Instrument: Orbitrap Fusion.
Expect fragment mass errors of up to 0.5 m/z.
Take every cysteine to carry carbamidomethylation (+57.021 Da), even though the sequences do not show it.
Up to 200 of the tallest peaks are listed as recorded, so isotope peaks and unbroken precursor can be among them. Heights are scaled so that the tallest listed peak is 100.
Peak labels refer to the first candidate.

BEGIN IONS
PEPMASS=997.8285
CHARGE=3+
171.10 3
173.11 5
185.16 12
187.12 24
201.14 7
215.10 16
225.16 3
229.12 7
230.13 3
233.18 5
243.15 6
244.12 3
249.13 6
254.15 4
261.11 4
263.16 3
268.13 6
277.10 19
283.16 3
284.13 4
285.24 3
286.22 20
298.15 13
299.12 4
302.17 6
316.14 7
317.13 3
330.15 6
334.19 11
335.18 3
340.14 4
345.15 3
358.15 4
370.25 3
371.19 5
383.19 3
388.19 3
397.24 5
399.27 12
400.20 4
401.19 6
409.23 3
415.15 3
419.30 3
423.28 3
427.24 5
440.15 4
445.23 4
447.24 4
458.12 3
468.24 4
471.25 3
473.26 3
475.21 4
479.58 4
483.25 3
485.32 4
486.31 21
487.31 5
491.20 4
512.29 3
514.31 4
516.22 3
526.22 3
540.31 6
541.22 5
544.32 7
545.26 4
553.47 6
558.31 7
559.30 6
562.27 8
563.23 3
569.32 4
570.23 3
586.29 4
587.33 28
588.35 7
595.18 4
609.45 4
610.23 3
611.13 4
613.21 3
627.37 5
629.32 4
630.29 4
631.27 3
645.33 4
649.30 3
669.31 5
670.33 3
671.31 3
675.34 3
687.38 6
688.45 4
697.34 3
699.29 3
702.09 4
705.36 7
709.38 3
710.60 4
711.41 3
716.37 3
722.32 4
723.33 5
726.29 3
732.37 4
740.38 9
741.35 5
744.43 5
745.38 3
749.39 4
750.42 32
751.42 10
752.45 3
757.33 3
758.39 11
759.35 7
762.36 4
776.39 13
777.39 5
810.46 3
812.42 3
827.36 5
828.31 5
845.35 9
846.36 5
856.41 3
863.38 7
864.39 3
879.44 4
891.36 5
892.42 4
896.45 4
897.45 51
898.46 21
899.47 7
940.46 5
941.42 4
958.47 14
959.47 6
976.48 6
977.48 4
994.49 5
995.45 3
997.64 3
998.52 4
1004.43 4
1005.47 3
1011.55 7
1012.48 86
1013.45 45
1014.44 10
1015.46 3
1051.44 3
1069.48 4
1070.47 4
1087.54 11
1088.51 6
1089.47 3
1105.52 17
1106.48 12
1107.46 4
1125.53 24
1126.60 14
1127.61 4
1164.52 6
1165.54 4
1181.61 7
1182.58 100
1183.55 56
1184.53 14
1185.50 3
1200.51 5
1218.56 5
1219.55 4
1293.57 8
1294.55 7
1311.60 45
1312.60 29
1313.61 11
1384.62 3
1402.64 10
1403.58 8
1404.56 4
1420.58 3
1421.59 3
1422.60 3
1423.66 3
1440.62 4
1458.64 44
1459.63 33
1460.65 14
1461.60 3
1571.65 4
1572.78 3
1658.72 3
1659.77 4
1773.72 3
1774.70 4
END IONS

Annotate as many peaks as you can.
185.16 y1, 286.22 y2, 399.27 y3, 486.31 y4, 587.33 y5, 750.42 y6, 897.45 y7, 1012.48 y8, 1125.53 y9, 1182.58 y10, 1311.60 y11, 1458.64 y12, 1658.72 y14, 215.10 b2, 302.17 b3, 705.36 b7, 776.39 b8, 863.38 b9, 976.48 b10, 1105.52 b11, 1218.56 b12, 1420.58 b14, 268.13 y2-H2O, 569.32 y5-H2O, 732.37 y6-H2O, 994.49 y8-H2O, 284.13 b3-H2O, 371.19 b4-H2O, 845.35 b9-H2O, 958.47 b10-H2O, 1087.54 b11-H2O, 1402.64 b14-H2O, 187.12 a2, 758.39 b8-H2O or b15-H2O++, 400.20 y3 isotope, 487.31 y4 isotope, 588.35 y5 isotope, 751.42 y6 isotope, 864.39 b9 isotope, 898.46 y7 isotope, 977.48 b10 isotope, 1013.45 y8 isotope, 1106.48 b11 isotope, 1126.60 y9 isotope, 1183.55 y10 isotope, 1219.55 b12 isotope, 1312.60 y11 isotope, 1403.58 b14-H2O isotope, 1421.59 b14 isotope, 1459.63 y12 isotope, 1659.77 y14 isotope

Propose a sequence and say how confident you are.
* TLSSSTQASLEIDSLFEGIDFYTSITR(+10): almost certain, 99%

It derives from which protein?
Heat shock 70 kDa protein 1A (HSPA1A, P0DMV8), residues 273 to 299; it is shared, with other genes numbering 1.

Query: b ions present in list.
b2, b3, b7, b8, b9, b10, b11, b12 and b14.